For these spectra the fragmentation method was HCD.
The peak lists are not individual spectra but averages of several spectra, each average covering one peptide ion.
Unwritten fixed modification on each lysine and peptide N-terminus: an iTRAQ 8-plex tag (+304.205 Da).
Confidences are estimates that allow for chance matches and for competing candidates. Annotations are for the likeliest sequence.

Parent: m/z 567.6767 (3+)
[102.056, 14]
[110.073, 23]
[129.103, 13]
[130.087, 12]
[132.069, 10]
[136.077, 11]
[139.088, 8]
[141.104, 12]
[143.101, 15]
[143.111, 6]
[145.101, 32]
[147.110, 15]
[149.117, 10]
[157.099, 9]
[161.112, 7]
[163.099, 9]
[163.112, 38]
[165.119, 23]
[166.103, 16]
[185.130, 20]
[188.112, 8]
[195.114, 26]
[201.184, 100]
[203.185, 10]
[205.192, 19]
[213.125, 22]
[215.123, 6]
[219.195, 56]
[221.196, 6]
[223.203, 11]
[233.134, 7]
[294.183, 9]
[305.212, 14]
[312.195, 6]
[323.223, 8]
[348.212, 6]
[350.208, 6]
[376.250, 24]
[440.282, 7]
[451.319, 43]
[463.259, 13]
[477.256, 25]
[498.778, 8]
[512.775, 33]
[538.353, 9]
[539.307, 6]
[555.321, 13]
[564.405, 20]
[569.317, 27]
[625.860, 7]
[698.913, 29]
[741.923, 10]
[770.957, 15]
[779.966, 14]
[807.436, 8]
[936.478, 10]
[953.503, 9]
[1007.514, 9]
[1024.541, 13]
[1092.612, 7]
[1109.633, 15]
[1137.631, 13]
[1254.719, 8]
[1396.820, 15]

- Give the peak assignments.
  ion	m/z
y1	451.319
y2	564.405
b1	376.250
b3++	348.212
b5	953.503
b5++	477.256
b6	1024.541
b6++	512.775
b7	1137.631
b7++	569.317
b8++	625.860
b4-NH3	807.436
b5-NH3	936.478
b6-NH3	1007.514
a7	1109.633
imm. E	102.056
imm. Y	136.077
intact tag	305.212

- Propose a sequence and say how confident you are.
  AYREEAIIK - secure, 99%